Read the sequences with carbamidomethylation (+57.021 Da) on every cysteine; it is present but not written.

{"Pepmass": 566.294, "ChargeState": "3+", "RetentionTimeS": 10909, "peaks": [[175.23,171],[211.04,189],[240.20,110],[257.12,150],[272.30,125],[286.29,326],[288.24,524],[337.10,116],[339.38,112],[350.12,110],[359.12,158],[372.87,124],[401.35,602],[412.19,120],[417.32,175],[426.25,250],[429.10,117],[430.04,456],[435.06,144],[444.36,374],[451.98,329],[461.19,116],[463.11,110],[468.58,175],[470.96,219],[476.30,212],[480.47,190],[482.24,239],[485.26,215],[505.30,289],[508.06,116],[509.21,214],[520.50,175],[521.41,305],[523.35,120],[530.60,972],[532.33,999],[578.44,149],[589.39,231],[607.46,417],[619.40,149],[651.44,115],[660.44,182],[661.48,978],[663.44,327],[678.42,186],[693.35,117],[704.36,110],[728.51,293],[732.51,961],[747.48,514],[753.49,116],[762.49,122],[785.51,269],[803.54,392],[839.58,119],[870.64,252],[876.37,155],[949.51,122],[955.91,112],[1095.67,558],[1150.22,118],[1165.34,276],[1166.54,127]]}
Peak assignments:
175.23 y1
288.24 y2
401.35 y3
426.25 b5-18
444.36 b5
532.33 y4
589.39 b6-18
607.46 b6
660.44 b7-18
661.48 y5
678.42 b7
732.51 y6
747.48 b8-18
785.51 y7-18
803.54 y7
Proposed peptide: SSVVAYASEAAEMILR [almost certain]
PTMs: none
Share of listed intensity explained: 42%
Bonds covered: 10 of 15
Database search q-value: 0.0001
Neutral mass: 1695.860 Da
Residues whose order the peaks leave open: S1-A5, S8-E9

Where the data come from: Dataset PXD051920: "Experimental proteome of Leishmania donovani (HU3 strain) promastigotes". The biological material was derived from Leishmania donovani. The sample: strain: HU3; material: promastigote cells; time: mid-logarithmic growth phase; medium: RPMI with 10% fetal bovine serum and hemin. The protein sample was treated with trypsin for digestion. Instrument = LTQ Orbitrap Velos. Fragment tolerance: 0.5 m/z.